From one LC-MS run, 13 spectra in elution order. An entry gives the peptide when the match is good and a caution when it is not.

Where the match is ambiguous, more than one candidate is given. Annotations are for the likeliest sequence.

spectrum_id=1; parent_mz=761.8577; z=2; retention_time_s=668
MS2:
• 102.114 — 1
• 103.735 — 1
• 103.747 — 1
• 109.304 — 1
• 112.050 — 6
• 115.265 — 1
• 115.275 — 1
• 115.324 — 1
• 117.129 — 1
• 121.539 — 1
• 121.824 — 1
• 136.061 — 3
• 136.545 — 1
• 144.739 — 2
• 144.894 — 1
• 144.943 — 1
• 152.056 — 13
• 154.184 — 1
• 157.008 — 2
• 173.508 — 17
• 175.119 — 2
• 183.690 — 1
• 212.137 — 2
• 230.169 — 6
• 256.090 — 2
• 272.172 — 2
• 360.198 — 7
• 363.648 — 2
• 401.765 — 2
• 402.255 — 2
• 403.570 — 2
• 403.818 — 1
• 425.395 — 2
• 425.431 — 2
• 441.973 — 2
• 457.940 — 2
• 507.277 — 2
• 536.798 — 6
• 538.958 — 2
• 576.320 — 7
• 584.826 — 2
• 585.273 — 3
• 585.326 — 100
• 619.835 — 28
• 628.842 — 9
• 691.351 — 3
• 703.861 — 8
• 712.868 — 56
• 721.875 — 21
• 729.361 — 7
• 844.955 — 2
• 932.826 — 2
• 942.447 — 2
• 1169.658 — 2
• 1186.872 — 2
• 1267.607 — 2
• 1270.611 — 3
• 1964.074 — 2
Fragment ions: no ion series assigned
Possible sequences: unassigned

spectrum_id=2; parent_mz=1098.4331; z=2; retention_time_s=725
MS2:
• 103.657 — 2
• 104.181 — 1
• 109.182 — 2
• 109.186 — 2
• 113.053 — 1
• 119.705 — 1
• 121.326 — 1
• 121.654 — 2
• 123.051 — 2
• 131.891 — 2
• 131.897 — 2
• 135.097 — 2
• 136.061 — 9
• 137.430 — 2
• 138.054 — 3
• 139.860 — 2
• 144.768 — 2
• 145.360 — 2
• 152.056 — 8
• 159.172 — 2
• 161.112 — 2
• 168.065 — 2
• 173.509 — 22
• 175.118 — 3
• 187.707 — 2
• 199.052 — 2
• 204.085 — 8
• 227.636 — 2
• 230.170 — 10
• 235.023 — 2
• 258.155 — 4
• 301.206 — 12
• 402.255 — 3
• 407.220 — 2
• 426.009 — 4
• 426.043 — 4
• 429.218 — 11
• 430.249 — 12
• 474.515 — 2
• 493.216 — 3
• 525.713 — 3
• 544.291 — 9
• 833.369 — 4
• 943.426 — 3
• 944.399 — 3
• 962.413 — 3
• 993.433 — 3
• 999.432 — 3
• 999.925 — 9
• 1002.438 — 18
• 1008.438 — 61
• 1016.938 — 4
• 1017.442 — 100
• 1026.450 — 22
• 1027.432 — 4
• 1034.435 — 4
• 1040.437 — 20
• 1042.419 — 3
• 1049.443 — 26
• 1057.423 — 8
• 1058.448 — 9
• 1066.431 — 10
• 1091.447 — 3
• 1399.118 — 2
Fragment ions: y_1+ (175.118) | tag ion (230.170) | y_2-CH4SO+ (258.155) | b_1+ (301.206) | a_2+ (402.255) | y_4-CH4SO+ (429.218) | b_2+ (430.249) | y_4+ (493.216) | b_3+ (544.291) | y_8-CH4SO+ (833.369) | b_7-H3PO4+ (943.426) | y_9-CH4SO+ (962.413) | prec-H3PO4++ (1049.443) | prec-CH4SO++ (1066.431)
Possible sequences:
1. (+229.16)-AENSS(+79.97)NEEETSSEGNM(+15.99)R (confidence 40%)
2. (+229.16)-AENS(+79.97)SNEEETSSEGNM(+15.99)R (confidence 30%)
3. (+229.16)-AENSSNEEETS(+79.97)SEGNM(+15.99)R (confidence 5%)
4. (+229.16)-AENSSNEEETSS(+79.97)EGNM(+15.99)R (confidence 5%)
These differ only in where the modification sits.
Source protein: SPARC-like protein 1 (SPARCL1, Q14515)

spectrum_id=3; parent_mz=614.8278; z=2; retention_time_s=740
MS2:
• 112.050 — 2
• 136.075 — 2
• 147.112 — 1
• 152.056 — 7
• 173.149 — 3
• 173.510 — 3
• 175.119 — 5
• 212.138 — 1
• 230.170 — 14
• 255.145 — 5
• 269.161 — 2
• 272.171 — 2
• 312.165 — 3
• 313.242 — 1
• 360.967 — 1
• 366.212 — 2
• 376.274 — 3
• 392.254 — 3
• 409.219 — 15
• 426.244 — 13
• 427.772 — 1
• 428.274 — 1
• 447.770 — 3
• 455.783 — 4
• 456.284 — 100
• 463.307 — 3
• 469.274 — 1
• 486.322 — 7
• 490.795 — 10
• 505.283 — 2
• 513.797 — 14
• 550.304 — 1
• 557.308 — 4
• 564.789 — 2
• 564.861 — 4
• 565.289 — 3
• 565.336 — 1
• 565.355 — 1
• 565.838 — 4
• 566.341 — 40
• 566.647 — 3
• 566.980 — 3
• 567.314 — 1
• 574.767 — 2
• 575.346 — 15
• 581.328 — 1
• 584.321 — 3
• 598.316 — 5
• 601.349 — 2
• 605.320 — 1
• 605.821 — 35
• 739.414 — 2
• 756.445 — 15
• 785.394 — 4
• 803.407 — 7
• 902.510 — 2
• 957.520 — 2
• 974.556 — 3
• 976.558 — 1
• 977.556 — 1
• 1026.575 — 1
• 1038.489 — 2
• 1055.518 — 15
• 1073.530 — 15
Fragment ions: no ion series assigned
Possible sequences: unassigned

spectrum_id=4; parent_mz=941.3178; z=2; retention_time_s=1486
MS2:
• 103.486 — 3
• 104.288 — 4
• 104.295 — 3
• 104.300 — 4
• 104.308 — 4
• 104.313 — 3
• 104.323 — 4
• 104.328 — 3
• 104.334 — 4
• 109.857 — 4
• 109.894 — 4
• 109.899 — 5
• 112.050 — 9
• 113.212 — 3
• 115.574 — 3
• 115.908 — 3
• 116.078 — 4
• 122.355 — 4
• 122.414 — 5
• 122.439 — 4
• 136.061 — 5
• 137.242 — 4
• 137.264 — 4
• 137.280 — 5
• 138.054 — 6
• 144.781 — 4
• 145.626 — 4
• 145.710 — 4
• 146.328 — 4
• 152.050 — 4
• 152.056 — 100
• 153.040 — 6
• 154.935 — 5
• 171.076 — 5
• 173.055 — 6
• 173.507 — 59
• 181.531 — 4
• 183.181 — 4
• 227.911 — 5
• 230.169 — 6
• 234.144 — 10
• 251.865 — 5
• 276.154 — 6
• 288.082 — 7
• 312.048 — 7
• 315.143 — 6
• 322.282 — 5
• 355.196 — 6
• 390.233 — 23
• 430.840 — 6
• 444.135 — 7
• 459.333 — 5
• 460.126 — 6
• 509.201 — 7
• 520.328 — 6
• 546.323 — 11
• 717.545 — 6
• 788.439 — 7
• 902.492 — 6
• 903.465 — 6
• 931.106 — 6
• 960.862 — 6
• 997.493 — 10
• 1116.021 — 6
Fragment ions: no ion series assigned
Possible sequences: no reliable match

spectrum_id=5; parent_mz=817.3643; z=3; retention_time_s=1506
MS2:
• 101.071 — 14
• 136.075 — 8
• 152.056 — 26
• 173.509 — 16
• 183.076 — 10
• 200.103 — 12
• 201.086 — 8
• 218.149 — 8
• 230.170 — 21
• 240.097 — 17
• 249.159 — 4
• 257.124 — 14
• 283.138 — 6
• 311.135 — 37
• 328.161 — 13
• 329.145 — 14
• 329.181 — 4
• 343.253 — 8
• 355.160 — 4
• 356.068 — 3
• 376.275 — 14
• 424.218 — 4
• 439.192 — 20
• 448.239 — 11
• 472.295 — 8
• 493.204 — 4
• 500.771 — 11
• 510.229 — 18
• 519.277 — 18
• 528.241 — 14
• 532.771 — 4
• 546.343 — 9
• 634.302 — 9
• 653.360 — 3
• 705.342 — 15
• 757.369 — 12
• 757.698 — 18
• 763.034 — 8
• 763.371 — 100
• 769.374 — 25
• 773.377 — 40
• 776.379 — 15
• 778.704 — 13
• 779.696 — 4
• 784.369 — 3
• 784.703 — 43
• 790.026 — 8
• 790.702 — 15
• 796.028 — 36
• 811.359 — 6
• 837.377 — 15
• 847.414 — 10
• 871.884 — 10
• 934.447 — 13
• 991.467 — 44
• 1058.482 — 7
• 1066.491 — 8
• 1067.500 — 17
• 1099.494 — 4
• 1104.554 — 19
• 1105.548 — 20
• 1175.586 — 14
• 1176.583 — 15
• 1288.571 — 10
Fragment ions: immonium Q (101.071) | tag ion (230.170) | b_1+ (343.253) | y_1+ (376.275) | b_2+ (472.295) | y_7-H3PO4++ (532.771) | y_3-CH4SO+ (546.343) | prec-H3PO4+++ (784.703) | prec-CH4SO+++ (796.028) | prec-H2O+++ (811.359) | b_12++ (837.377) | b_13-H3PO4++ (871.884) | b_9+ (1288.571)
Possible sequences:
1. (+229.16)-LEGQEEEEDNRDS(+79.97)SM(+15.99)K(+229.16) (confidence 80%)
2. (+229.16)-LEGQEEEEDNRDSS(+79.97)M(+15.99)K(+229.16) (confidence 10%)
These differ only in where the modification sits.
Source protein: Chromogranin-A (CHGA, P10645)

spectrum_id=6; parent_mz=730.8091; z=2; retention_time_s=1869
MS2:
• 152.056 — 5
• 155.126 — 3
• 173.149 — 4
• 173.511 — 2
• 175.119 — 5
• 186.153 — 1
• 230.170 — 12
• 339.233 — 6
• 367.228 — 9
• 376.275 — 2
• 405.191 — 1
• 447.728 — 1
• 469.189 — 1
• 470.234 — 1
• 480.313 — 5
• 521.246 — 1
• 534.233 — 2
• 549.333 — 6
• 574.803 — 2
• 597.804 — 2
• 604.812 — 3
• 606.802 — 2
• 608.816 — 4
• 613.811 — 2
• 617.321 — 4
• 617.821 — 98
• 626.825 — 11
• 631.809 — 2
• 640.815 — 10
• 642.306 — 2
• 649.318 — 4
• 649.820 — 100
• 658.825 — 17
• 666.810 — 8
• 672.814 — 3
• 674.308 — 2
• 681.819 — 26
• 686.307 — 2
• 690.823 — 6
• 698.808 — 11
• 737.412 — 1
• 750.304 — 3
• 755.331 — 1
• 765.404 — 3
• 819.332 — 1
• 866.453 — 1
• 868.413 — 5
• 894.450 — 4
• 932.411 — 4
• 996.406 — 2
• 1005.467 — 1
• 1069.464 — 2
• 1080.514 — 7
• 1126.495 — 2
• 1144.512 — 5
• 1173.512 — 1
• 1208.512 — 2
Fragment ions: y_1+ (175.119) | tag ion (230.170) | a_1+ (339.233) | b_1+ (367.228) | y_3-CH4SO+ (405.191) | b_6-H3PO4++ (447.728) | y_3+ (469.189) | b_2+ (480.313) | b_7-H3PO4++ (521.246) | y_4-CH4SO+ (534.233) | b_3-H3PO4+ (549.333) | prec-H3PO4++ (681.819) | prec-CH4SO++ (698.808) | y_6-CH4SO+ (750.304) | b_5-H3PO4+ (765.404) | b_6-H3PO4+ (894.450) | y_8-H3PO4+ (996.406)
Possible sequences:
1. (+229.16)-HLS(+79.97)SEEM(+15.99)M(+15.99)R (confidence 75%)
2. (+229.16)-HLSS(+79.97)EEM(+15.99)M(+15.99)R (confidence 25%)
These differ only in where the modification sits.

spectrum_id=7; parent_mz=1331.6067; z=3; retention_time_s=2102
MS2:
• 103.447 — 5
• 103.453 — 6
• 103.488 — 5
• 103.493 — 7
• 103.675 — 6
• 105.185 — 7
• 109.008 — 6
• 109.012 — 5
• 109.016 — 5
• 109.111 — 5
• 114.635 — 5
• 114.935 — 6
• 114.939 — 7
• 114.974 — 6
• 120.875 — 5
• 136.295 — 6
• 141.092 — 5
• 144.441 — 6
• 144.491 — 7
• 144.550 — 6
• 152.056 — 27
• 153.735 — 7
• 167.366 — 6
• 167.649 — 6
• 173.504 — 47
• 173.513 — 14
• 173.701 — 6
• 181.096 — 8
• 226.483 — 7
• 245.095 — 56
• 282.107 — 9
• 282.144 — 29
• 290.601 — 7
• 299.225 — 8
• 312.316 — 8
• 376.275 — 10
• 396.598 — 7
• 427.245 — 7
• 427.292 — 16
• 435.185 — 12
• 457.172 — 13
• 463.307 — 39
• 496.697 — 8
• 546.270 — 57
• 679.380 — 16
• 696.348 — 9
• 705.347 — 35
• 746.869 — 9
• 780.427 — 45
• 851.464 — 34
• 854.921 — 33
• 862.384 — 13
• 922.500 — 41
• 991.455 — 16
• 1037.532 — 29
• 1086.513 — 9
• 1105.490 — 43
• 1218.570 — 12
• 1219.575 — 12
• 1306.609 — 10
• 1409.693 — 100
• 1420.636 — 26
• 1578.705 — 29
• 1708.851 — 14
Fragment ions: int PM(+15.99) (245.095) | y_1+ (376.275) | int PM(+15.99)PD (457.172) | y_2+ (463.307) | b_3+ (546.270) | y_4+ (679.380) | y_12-H2O++ (696.348) | y_12++ (705.347) | y_13-H2O++ (746.869) | y_5+ (780.427) | y_6+ (851.464) | y_15++ (854.921) | y_7+ (922.500) | b_7+ (991.455) | y_8+ (1037.532) | b_8+ (1105.490) | b_9+ (1218.570) | b_9+ isotope (1219.575) | y_12+ (1409.693) | b_11+ (1420.636) | b_13+ (1578.705) | y_15+ (1708.851)
Possible sequences:
1. (+229.16)-SNDSTEQNLSDGTPM(+15.99)PDSYPTTPSSTDAATSESK(+229.16) (confidence 90%)
Calculated monoisotopic mass: 3991.8006 Da; Precursor error: -0.6 ppm; Bonds covered: 15 of 33; Source protein: E3 ubiquitin-protein ligase HUWE1 (HUWE1, Q7Z6Z7)

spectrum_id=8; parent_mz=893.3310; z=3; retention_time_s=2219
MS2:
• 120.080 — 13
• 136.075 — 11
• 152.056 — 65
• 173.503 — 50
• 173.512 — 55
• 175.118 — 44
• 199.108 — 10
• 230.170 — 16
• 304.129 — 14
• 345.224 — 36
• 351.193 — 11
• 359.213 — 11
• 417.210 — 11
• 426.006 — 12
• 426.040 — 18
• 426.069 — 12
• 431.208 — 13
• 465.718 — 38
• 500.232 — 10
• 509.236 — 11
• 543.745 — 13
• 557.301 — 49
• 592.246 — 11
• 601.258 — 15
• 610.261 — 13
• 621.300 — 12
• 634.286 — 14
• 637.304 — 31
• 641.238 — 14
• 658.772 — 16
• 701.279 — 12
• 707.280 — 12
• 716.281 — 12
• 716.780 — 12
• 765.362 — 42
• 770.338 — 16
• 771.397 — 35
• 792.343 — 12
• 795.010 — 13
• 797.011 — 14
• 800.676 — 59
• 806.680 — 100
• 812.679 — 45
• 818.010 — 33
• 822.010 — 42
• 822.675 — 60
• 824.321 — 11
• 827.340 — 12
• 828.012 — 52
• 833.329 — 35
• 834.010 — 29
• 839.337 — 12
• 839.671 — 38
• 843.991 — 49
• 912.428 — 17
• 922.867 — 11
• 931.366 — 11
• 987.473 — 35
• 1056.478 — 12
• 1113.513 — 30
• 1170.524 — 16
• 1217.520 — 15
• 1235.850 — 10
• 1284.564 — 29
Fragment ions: y_1+ (175.118) | tag ion (230.170) | y_3+ (345.224) | b_4++ (351.193) | b_1+ (359.213) | b_5++ (431.208) | b_6-H3PO4++ (465.718) | b_7-H3PO4++ (509.236) | y_5-CH4SO+ (557.301) | b_9-H3PO4++ (610.261) | y_5+ (621.300) | y_7-CH4SO+ (771.397)
Possible sequences:
1. (+229.16)-EEGRC(+57.02)S(+79.97)SSDDDT(+79.97)DVDM(+15.99)EGLR (confidence 75%)
2. (+229.16)-EEGRC(+57.02)S(+79.97)SS(+79.97)DDDTDVDM(+15.99)EGLR (confidence 5%)
These differ only in where the modification sits.
Source protein: Pre-B-cell leukemia transcription factor-interacting protein 1 (PBXIP1, Q96AQ6)

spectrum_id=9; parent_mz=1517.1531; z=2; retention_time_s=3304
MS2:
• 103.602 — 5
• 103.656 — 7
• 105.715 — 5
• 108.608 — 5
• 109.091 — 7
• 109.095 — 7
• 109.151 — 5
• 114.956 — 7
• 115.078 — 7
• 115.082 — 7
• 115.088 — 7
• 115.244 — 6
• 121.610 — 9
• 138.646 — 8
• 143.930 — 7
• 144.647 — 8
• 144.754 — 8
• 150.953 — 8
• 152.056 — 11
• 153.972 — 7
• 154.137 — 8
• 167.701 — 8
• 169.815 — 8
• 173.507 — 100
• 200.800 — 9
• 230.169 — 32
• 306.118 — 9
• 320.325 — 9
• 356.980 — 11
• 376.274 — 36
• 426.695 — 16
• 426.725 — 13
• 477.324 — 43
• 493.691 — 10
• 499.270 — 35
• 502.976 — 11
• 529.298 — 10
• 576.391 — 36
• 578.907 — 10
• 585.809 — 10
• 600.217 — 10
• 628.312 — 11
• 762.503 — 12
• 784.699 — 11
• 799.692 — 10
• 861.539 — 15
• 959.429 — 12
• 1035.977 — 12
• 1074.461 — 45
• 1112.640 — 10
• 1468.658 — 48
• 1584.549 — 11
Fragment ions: tag ion (230.169) | y_1+ (376.274) | y_2+ (477.324) | b_3+ (499.270) | y_3+ (576.391) | b_4+ (628.312) | y_5+ (861.539) | b_7+ (959.429) | b_8+ (1074.461)
Possible sequences:
1. (+229.16)-GPDEAMEDGEEGS(+79.97)DDEAEWVVTK(+229.16) (confidence 90%)
Calculated monoisotopic mass: 3032.2888 Da; Precursor error: +0.9 ppm; Bonds covered: 8 of 22; Source protein: EH domain-containing protein 2 (EHD2, Q9NZN4)

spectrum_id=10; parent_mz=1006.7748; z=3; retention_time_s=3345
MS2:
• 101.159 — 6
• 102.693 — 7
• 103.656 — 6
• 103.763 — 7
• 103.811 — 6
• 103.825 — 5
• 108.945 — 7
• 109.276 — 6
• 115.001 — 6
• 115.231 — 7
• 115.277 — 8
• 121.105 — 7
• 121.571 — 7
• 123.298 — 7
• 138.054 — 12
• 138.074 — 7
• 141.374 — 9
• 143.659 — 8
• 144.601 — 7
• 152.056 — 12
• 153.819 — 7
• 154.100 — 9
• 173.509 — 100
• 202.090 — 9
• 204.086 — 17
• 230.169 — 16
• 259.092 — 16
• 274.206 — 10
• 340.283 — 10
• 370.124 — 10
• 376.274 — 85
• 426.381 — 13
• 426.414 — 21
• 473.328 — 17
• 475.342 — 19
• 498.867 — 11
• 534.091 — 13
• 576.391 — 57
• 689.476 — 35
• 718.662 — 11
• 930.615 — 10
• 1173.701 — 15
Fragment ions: tag ion (230.169) | y_1+ (376.274) | y_2+ (475.342) | y_3+ (576.391) | y_4+ (689.476) | y_6+ (930.615) | y_9+ (1173.701)
Possible sequences:
1. (+42.01)-MEEEGGS(+79.97)SGGAAGTSADGGDGGEQLLTVK(+229.16) (confidence 20%)
2. (+42.01)-MEEEGGSS(+79.97)GGAAGTSADGGDGGEQLLTVK(+229.16) (confidence 15%)
3. (+42.01)-MEEEGGSSGGAAGTS(+79.97)ADGGDGGEQLLTVK(+229.16) (confidence 15%)
4. (+42.01)-MEEEGGSSGGAAGT(+79.97)SADGGDGGEQLLTVK(+229.16) (confidence 5%)
These differ only in where the modification sits.

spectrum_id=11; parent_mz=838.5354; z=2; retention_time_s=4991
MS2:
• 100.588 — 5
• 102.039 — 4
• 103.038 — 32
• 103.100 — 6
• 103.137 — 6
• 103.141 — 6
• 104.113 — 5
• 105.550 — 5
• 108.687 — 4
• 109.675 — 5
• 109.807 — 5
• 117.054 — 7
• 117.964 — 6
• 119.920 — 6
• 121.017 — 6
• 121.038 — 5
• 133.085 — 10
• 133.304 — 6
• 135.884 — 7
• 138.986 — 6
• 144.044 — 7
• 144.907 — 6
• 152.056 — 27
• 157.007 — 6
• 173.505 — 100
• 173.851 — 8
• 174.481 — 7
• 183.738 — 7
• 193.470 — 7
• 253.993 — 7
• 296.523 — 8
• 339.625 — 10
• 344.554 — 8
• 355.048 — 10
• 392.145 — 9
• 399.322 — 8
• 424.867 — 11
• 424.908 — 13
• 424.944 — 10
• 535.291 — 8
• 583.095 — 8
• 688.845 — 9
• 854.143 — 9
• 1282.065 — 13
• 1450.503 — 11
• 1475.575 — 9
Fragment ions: no ion series assigned
Possible sequences: not identified

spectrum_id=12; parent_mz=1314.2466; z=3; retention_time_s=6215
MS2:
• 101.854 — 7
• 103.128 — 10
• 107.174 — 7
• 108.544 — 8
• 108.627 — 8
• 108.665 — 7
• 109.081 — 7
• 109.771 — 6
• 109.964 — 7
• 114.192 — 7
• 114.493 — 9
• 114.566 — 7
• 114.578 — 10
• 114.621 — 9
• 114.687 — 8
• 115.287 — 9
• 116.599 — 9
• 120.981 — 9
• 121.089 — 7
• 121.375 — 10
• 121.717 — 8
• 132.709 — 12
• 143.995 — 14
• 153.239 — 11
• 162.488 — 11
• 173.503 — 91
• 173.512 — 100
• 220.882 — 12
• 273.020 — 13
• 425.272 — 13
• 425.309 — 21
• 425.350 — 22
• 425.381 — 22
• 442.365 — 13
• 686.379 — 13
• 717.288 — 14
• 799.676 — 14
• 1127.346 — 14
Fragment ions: no ion series assigned
Possible sequences: none found

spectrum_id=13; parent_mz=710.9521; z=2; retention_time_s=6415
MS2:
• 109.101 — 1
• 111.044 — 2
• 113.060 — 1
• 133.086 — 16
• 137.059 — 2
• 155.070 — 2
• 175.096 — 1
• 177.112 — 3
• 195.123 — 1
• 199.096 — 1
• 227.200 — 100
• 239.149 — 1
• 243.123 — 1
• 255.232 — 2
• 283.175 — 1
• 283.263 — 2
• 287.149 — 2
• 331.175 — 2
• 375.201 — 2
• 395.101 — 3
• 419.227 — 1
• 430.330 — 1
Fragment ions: no ion series assigned
Possible sequences: unknown

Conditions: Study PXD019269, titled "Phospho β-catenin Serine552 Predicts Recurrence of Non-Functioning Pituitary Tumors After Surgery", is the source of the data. Sample: Homo sapiens. Phosphoproteomic comparison of non-functioning pituitary neuroendocrine tumours grouped as non-invasive/non-recurrent, invasive and recurrent, aiming to find phosphorylation markers of recurrence after surgery. Tumour lysates were pooled per subgroup, TMT 4-plex labelled, combined, fractionated into 12 fractions and each fraction run in duplicate. Recorded for this sample: material: pituitary tumour tissue; clinical group: non-functioning pituitary tumour; extract: TiO2 phosphopeptide enrichment; tmt channels: non-invasive/non-recurrent (126), invasive (127, 129), recurrent (130); fraction: bRPLC fraction 4. The digesting enzyme was trypsin. Note that the data were acquired on LTQ Orbitrap with HCD fragmentation.